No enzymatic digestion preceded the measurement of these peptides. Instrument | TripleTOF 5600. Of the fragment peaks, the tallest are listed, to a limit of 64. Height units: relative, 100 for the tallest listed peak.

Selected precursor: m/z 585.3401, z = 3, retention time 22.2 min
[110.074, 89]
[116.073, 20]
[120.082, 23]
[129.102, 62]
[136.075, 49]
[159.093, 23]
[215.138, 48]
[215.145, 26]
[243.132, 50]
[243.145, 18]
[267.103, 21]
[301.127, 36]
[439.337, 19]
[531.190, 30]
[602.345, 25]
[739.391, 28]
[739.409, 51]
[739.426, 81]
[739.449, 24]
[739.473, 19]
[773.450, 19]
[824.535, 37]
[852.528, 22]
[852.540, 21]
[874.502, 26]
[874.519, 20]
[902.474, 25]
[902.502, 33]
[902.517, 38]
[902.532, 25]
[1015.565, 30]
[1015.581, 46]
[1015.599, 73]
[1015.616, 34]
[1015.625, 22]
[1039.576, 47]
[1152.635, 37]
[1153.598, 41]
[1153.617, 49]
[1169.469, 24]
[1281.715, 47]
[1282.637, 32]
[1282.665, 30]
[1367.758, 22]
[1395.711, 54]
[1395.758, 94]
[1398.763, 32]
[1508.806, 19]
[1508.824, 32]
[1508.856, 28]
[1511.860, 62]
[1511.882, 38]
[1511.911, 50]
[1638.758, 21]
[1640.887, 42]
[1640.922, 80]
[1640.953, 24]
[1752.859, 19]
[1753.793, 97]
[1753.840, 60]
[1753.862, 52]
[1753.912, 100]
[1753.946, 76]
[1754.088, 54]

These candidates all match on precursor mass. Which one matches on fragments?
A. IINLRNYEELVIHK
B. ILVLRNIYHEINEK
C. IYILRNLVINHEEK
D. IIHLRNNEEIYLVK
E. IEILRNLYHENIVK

Final answer: E, IEILRNLYHENIVK. In terms of matched b and y ions, the counts are 1 for A, 2 for B, 3 for C, 3 for D and 15 for E.

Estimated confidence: 99%
Interpreted peaks: 602.345 y5, 739.409 y6, 902.474 y7, 1015.565 y8, 1398.763 y11, 1511.860 y12, 1640.922 y13, 243.132 b2, 739.449 b6, 852.528 b7, 1015.599 b8, 1152.635 b9, 1281.715 b10, 1395.758 b11, 1508.824 b12, 129.102 y1-H2O, 215.138 a2, 824.535 a7, 1367.758 a11, 110.074 immonium H, 136.075 immonium Y